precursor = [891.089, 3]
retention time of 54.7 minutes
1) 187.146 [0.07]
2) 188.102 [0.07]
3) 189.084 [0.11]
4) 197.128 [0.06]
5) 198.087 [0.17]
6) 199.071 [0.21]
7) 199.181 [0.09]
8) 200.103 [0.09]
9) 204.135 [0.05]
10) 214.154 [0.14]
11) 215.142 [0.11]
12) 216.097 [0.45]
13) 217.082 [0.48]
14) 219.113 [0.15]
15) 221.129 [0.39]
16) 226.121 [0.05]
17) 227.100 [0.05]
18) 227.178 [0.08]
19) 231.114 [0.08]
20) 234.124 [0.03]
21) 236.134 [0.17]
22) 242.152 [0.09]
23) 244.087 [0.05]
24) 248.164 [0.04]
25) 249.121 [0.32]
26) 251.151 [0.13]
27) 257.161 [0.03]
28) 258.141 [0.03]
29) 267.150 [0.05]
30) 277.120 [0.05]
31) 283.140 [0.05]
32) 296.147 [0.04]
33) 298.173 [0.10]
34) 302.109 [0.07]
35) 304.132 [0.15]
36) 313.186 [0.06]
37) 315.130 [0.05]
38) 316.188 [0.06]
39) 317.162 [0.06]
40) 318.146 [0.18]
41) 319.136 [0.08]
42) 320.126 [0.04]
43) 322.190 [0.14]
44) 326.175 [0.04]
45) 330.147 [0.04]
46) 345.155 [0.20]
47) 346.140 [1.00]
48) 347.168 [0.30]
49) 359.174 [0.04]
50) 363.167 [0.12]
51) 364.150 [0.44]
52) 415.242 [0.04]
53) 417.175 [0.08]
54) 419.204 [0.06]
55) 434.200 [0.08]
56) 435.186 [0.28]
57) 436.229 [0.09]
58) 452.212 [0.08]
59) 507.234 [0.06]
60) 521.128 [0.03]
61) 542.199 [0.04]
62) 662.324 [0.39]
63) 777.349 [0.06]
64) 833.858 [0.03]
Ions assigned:
y2: 322.190
y3: 436.229
y4++: 283.140
y5: 662.324
y6: 777.349
y8++: 507.234
b2: 216.097
b3: 363.167
b4: 434.200
y3-NH3: 419.204
b2-H2O: 198.087
b2-NH3: 199.071
b3-H2O: 345.155
b3-NH3: 346.140
b4-NH3: 417.175
a2: 188.102
Peptide matches:
1) NTFAQ(deam)LSELHC(cam)DKLHVDPENFR, low
2) N(deam)TFAQLSELHC(cam)DKLHVDPENFR, very low
The peaks do not settle the modification site.

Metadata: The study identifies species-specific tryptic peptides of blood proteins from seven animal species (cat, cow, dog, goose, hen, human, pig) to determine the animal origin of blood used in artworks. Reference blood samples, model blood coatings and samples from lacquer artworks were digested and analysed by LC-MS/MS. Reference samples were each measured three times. Conditions of this sample: extract: tryptic peptide digest. Enzyme used for proteolysis: trypsin. Instrument used: timsTOF HT.